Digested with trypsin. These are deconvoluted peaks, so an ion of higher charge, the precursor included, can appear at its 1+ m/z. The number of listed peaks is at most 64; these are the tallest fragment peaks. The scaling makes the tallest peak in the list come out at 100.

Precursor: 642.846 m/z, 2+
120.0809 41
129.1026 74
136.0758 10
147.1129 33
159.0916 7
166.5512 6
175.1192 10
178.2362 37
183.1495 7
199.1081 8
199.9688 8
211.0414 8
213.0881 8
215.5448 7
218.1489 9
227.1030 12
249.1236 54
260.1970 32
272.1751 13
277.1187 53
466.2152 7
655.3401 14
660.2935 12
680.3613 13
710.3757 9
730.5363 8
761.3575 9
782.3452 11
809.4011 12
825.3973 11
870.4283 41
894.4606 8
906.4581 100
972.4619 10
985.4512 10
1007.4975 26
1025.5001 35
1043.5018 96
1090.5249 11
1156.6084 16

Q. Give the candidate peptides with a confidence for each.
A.
1. KIAFDSFTDIK (prob. 0.99)

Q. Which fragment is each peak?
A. 120.0809 Imm-F, 129.1026 y(1)-H2O, 147.1129 y(1), 260.1970 y(2), 710.3757 y(6), 825.3973 y(7), 972.4619 y(8), 1007.4975 b(9)-H2O, 1025.5001 b(9), 1043.5018 y(9), 1156.6084 y(10)